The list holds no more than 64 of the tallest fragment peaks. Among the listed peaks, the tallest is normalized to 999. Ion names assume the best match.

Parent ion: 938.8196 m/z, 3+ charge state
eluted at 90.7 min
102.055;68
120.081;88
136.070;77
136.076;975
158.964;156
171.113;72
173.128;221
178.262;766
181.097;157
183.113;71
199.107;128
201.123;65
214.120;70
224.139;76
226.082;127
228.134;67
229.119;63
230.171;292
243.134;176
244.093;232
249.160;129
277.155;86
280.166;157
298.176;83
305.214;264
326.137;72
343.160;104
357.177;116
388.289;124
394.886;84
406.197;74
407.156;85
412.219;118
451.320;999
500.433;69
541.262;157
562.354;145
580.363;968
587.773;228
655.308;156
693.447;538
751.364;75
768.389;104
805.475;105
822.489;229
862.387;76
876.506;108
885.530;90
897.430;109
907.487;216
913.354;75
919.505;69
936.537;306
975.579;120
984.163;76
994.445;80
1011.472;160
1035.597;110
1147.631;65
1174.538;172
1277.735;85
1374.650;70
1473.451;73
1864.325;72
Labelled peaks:
- imm. E, 102.06
- imm. Y, 136.08
- int PT-CO, 171.11
- a2, 173.13
- int PT-H2O, 181.10
- b2-H2O, 183.11
- int PT, 199.11
- b2, 201.12
- int VN, 214.12
- int NE-H2O, 226.08
- int NL, 228.13
- int EV, 229.12
- int LE, 243.13
- int NE, 244.09
- int YL-CO, 249.16
- int YL, 277.16
- b3-H2O, 280.17
- b3, 298.18
- cleaved tag, 305.21
- int VNE, 343.16
- int ENL, 357.18
- int YLE, 406.20
- int ENY, 407.16
- int PTVN, 412.22
- y1, 451.32
- int PTVNE, 541.26
- y2-H2O, 562.35
- y2, 580.36
- int PTVNEN, 655.31
- y3, 693.45
- y4, 822.49
- y5-NH3, 919.51
- y5, 936.54
- y6, 1035.60
- y8, 1277.74
- b12, 1374.65
Leading candidate: SIPTVNENLENYYLEVNELEK(tmtpro)
Probability correct: 0.99
Mods: a TMTpro tag on K21 | Elemental formula: C119[13C]7H197N27[15N]2O43 | Theoretical neutral mass: 2813.4296 Da | Precursor mass error: +2.6 ppm | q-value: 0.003 | Protein's organism: Mus musculus | Observed mass: 2813.437 Da | Order taken from the database: S1-I2, T4-Y12, L14-E15

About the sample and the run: The sample originates from Mus musculus. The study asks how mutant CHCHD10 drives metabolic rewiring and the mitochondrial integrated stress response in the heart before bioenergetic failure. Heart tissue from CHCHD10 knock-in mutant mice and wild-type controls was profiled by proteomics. Conditions of this sample: material: heart. The proteins were cleaved with trypsin. Data were collected with HCD fragmentation on Orbitrap Fusion Lumos.